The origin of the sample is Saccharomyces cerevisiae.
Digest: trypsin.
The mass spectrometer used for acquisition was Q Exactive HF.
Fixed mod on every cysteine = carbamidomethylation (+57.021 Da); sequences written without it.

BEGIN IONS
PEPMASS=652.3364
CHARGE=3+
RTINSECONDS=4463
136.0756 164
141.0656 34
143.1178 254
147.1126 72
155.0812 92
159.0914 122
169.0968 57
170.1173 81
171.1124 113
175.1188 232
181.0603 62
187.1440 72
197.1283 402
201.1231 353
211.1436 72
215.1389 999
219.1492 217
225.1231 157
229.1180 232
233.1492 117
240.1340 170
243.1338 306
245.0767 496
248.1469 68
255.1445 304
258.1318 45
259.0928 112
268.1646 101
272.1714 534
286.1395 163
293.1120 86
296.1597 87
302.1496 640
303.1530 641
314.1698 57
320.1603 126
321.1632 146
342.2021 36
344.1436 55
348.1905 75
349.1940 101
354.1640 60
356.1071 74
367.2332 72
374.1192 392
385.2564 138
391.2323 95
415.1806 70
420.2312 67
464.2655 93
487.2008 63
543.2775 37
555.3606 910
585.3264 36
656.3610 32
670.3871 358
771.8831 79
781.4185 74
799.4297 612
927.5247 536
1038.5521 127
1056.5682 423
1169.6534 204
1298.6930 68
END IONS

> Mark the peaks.
- 175.1188: y1 +R
- 272.1714: y2 +P
- 385.2564: y3 +I
- 555.3606: y5 +GL
- 670.3871: y6 +D
- 799.4297: y7 +E
- 927.5247: y8 +K
- 464.2655: y8^2+
- 1056.5682: y9 +E
- 1169.6534: y10 +L
- 585.3264: y10^2+
- 1298.6930: y11 +E
- 771.8831: y13^2+ +DE
- 243.1338: b2 +EL
- 314.1698: b3 +A
- 255.1445: y2-NH3
- 781.4185: y7-H2O
- 1038.5521: y9-H2O
- 225.1231: b2-H2O
- 296.1597: b3-H2O
- 215.1389: a2
- 143.1178: int. AV-CO
- 171.1124: int. AV
- 211.1436: int. IP
- 245.0767: int. DE
- 259.0928: int. EE
- 286.1395: int. AVD
- 344.1436: int. VDE
- 356.1071: int. DEE-H2O
- 374.1192: int. DEE
- 415.1806: int. AVDE
- 487.2008: int. DEEL

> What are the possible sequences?
ELAVDEELEKEDGLIPR
Reliability: 99%

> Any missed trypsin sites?
Yes: after K10 (1 in all).

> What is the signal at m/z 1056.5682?
m/z 1056.5682 is y9: the last 9 residues (EKEDGLIPR), charge 1+.